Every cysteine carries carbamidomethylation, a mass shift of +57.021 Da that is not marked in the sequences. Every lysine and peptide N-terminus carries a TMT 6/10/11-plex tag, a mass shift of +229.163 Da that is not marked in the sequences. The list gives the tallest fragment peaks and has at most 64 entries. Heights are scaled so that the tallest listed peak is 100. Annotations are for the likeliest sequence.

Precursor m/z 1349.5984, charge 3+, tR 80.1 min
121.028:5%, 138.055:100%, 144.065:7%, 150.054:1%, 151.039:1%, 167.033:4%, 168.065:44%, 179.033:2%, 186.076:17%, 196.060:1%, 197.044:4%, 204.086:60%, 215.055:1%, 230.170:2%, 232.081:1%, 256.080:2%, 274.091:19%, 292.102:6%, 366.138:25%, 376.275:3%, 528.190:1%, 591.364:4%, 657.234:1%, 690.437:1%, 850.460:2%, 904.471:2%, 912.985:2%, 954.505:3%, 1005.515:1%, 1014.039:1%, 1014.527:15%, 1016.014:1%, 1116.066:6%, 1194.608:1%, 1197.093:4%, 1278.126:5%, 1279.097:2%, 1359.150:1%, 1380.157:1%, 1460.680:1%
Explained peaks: y1 +K = 376.275; y4 +GSA = 591.364; y5 +V = 690.437; y6 +C = 850.460; y9 +CAL = 1194.608; HexNAc fragment oxonium = 138.055; HexNAc fragment oxonium = 144.065; HexNAc-2H2O oxonium = 168.065; HexNAc-H2O oxonium = 186.076; HexNAc oxonium = 204.086; NeuAc-H2O oxonium = 274.091; NeuAc oxonium = 292.102; HexHexNAc oxonium = 366.138; Hex2HexNAc oxonium = 528.190; HexHexNAcNeuAc oxonium = 657.234; Y0^2+ = 912.985; Y1^2+ = 1014.527; Y2^2+ = 1116.066; Y3^2+ = 1197.093; Y4^2+ = 1278.126; Y5^2+ = 1359.150; cleaved tag = 230.170
Best candidate: NSSLCALCVGSAK, glycosylated (about 2222 Da of glycan, composition uncertain)
Confidence: fairly confident
Also possible: none
Observed mass: 4045.773 Da

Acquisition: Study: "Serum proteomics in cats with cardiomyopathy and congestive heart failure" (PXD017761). This sample is of Felis catus origin. Recorded for this sample: material: serum. The enzyme used for digestion was trypsin. For these measurements the instrument was Q Exactive.